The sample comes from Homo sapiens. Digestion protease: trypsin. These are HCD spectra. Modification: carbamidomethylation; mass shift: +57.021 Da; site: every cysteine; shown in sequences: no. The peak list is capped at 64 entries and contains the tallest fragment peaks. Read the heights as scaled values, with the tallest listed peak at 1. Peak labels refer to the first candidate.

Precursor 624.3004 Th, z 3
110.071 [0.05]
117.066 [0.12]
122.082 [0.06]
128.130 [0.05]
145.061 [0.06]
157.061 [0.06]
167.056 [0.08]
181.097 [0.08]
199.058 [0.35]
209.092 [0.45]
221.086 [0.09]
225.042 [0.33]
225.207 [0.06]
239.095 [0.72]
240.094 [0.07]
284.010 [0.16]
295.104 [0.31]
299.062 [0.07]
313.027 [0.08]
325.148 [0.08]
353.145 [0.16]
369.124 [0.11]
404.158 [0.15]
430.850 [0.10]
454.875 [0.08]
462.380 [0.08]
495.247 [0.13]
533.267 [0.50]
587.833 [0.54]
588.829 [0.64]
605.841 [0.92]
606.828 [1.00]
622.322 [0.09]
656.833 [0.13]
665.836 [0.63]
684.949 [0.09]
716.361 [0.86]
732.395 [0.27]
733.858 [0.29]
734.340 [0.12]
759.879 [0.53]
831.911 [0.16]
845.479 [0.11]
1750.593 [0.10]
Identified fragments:
533.27  y5
732.40  y7 +AK
845.48  y8 +L
622.32  y12^2
665.84  y13^2 +S
716.36  y14^2 +T
759.88  y15^2 +S
831.91  y17^2 +GS
209.09  b2 +(pyro)-QP
353.15  b4 +GS
656.83  y13-18^2
181.10  a2
325.15  a4
110.07  imm H
What it could be: {"(pyro)-QPGSSTSSSSHLAKPSSSR": 0.90}
Modified residues: cyclisation to pyroglutamate on the N-terminus
Theoretical neutral mass: 1869.8817 Da
Precursor mass error: -1.2 ppm
Explained intensity: 37%
Backbone bonds with an ion: 8 of 18
Organism: Homo sapiens
Order not fixed by the main ion series: Q1-P2, G3-S4, S8-H11, A13-K14, P15-R19